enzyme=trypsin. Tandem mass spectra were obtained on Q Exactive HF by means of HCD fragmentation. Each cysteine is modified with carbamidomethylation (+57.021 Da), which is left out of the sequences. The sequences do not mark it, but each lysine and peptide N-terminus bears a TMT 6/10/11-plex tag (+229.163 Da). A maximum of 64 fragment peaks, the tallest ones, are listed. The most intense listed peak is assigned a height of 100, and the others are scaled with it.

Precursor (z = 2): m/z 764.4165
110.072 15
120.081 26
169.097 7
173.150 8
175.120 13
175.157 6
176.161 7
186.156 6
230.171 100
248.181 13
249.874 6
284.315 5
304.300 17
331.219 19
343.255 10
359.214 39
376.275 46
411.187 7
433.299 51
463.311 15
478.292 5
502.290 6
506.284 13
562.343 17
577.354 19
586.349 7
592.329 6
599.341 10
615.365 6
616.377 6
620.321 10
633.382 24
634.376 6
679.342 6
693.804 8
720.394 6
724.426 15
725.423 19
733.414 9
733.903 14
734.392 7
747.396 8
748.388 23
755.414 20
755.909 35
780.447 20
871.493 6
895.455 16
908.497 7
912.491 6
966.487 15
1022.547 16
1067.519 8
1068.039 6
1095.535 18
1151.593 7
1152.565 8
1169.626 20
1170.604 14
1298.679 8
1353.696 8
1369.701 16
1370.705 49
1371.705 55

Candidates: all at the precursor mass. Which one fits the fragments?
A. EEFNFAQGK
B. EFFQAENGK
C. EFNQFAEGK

The peptide is EFNQFAEGK (C).

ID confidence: 99%
Peak labels:
- 120.081: Imm-F
- 230.171: whole tag
- 331.219: a1+
- 359.214: b1+
- 376.275: y1+
- 433.299: y2+
- 478.292: a2+
- 506.284: b2+
- 562.343: y3+
- 592.329: a3+
- 615.365: y4-H2O+
- 620.321: b3+
- 633.382: y4+
- 720.394: a4+
- 748.388: b4+
- 755.414: p-H2O++
- 755.909: p-NH3++
- 780.447: y5+
- 895.455: b5+
- 908.497: y6+
- 966.487: b6+
- 1022.547: y7+
- 1095.535: b7+
- 1151.593: y8-H2O+
- 1152.565: b8+
- 1169.626: y8+